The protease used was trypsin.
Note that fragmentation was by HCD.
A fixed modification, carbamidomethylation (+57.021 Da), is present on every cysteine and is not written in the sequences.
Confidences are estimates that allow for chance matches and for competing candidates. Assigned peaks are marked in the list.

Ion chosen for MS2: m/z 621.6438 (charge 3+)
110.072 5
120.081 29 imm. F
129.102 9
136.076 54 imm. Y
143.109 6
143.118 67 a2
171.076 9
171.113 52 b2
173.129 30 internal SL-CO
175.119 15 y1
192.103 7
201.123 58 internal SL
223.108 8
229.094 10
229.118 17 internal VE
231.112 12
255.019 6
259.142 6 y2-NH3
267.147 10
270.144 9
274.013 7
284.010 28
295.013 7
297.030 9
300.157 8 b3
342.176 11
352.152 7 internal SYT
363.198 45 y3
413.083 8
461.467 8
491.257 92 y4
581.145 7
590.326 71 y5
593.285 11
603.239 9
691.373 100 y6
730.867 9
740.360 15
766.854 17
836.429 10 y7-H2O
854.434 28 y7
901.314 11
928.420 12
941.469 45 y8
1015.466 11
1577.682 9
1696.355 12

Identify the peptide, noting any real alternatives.
AVEFSTSSLSYTVQSTR
Match confidence: high

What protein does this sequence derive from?
Primary cilium assembly protein FAM149B1 (FAM149B1, Q96BN6), residues 401 to 417.